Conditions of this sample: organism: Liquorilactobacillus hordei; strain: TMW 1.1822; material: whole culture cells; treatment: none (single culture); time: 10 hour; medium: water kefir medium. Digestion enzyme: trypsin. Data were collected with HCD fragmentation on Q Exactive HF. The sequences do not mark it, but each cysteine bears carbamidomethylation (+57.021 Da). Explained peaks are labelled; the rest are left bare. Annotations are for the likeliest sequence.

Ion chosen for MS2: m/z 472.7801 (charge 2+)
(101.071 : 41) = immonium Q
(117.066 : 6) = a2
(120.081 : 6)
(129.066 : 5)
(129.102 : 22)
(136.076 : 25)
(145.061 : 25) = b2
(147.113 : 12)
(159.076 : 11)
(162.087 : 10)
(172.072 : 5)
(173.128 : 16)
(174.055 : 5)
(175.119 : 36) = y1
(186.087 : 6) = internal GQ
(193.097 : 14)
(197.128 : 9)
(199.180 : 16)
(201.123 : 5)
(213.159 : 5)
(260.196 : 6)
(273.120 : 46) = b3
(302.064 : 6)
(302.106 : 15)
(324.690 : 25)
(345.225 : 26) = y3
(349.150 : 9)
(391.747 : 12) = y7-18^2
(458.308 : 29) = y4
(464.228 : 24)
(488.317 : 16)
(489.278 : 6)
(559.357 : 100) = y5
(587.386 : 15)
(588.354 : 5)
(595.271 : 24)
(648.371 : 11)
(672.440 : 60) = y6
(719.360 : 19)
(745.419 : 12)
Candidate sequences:
- SGQITIAVR	0.99
Matched intensity: 52% | Bonds covered: 6 of 8 | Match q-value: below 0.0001 | Species: Liquorilactobacillus hordei | Observed mass: 943.546 Da